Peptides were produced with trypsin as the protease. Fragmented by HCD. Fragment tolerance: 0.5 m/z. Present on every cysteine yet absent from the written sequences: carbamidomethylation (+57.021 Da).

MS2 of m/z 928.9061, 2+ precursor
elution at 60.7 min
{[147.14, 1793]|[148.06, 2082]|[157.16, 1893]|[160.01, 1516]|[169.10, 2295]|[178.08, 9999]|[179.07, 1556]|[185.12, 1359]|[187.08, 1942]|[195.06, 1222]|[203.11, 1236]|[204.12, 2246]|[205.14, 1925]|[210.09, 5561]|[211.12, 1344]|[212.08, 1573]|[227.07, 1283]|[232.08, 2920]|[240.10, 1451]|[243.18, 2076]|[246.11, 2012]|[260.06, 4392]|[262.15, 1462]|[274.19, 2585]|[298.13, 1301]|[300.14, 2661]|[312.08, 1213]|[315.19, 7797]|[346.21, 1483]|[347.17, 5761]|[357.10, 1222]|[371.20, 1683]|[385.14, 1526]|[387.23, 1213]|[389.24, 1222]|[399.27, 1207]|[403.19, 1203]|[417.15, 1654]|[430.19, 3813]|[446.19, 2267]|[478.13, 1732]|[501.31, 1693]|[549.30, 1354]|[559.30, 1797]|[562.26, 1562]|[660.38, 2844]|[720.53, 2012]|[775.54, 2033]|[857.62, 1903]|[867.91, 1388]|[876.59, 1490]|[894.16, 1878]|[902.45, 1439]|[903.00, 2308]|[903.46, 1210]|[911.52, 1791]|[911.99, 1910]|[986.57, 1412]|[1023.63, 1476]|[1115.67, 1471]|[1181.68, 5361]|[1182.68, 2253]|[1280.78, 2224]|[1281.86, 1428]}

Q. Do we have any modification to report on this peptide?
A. No, none.

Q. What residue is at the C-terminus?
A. Lysine, symbol K.

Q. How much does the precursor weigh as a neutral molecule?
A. From (m/z − 1.00728) × 2 we get 1855.798 Da.

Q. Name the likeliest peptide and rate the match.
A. VCADMVGTFTDTEDPAK
Confidence in the match: 0.99

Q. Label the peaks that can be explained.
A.
147.14,y1
232.08,a2
260.06,b2
298.13,y3-NH3
315.19,y3
430.19,y4
446.19,b4
549.30,a5
559.30,y5 or b5-H2O
660.38,y6
775.54,y7
876.59,y8
1023.63,y9
1181.68,y11
1182.68,y11 M+1
1280.78,y12
1281.86,y12 M+1

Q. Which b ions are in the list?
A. b2 and b4.

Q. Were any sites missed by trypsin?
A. Zero missed sites.

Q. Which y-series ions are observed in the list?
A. y1, y3, y4, y6, y7, y8, y9, y11 and y12.

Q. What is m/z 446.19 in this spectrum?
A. The signal at m/z 446.19 corresponds to b4, namely the first 4 residues (VCAD), charge 1+.